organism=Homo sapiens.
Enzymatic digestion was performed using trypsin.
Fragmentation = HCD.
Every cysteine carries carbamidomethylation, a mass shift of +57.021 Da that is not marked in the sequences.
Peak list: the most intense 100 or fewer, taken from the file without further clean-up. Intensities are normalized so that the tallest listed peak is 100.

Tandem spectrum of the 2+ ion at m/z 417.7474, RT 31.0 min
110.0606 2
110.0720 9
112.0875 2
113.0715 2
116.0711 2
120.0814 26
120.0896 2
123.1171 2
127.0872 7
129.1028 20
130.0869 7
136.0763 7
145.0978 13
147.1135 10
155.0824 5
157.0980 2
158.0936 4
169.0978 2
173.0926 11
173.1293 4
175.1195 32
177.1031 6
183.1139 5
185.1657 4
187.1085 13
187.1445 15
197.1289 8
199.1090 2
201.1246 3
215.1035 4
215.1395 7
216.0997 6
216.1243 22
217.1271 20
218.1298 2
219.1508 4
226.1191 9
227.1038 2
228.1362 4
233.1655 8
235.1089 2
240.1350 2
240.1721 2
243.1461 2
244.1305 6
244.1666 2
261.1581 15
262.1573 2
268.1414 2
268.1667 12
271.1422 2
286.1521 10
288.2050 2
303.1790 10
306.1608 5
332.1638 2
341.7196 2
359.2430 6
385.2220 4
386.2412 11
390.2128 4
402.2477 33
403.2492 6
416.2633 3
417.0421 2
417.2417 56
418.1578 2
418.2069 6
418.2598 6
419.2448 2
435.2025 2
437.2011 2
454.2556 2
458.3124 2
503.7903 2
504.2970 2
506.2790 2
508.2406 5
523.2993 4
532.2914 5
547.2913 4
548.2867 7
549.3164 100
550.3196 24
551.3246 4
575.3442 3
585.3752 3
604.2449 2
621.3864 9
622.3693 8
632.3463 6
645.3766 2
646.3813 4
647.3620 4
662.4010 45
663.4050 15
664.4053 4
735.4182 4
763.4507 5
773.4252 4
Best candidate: ATIFVQR [0.99]
Calculated monoisotopic mass: 833.4759 Da | Matched intensity: 50% | Cleavages seen: 6 of 6 | From protein: Abnormal spindle-like microcephaly-associated protein (ASPM, Q8IZT6) | Organism: Homo sapiens | Residues the ladder does not order: none
Fragment matches: 112.09 immonium R-NH3 | 120.08 immonium F | 145.10 a2 | 155.08 b2-H2O | 158.09 y1-NH3 | 173.09 b2 | 175.12 y1 | 187.14 int(TI-CO) | 197.13 int(TI-H2O) | 215.14 int(TI) | 228.14 int(VQ) | 268.17 b3-H2O | 286.15 y2-NH3 | 303.18 y2 | 385.22 y3-NH3 | 402.25 y3 | 403.25 y3 M+1 | 532.29 y4-NH3 | 549.32 y4 | 550.32 y4 M+1 | 551.32 y4 M+2 | 645.38 y5-NH3 | 662.40 y5 | 663.41 y5 M+1 | 664.41 y5 M+2 | 763.45 y6